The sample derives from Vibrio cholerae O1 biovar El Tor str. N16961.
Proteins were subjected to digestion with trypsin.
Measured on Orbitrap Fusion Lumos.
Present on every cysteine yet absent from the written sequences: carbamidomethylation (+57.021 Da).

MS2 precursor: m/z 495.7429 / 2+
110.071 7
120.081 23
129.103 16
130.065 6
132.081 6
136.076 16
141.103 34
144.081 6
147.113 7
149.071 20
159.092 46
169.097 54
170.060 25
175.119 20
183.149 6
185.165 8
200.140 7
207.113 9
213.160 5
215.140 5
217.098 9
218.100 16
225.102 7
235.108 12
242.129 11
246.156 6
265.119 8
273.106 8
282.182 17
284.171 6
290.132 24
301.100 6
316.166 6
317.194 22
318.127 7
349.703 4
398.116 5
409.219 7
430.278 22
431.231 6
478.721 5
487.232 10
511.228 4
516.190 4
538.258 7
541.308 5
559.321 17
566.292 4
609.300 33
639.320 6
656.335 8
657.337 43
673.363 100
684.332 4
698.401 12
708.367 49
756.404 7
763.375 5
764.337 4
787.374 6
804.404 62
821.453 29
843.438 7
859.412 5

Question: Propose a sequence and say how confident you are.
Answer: WMNEIAAR - high

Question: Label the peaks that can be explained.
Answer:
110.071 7 ?
120.081 23 ?
129.103 16 ?
130.065 6 ?
132.081 6 ?
136.076 16 ?
141.103 34 ?
144.081 6 ?
147.113 7 ?
149.071 20 ?
159.092 46 imm W
169.097 54 ?
170.060 25 ?
175.119 20 y1
183.149 6 ?
185.165 8 ?
200.140 7 ?
207.113 9 ?
213.160 5 ?
215.140 5 ?
217.098 9 ?
218.100 16 ?
225.102 7 ?
235.108 12 ?
242.129 11 ?
246.156 6 y2
265.119 8 ?
273.106 8 ?
282.182 17 ?
284.171 6 ?
290.132 24 a2
301.100 6 ?
316.166 6 ?
317.194 22 y3
318.127 7 b2
349.703 4 ?
398.116 5 ?
409.219 7 ?
430.278 22 y4
431.231 6 ?
478.721 5 ?
487.232 10 prec-NH3^2
511.228 4 ?
516.190 4 ?
538.258 7 ?
541.308 5 y5-H2O
559.321 17 y5
566.292 4 ?
609.300 33 ?
639.320 6 ?
656.335 8 y6-NH3
657.337 43 ?
673.363 100 y6
684.332 4 ?
698.401 12 ?
708.367 49 ?
756.404 7 ?
763.375 5 ?
764.337 4 ?
787.374 6 y7-NH3
804.404 62 y7
821.453 29 ?
843.438 7 ?
859.412 5 ?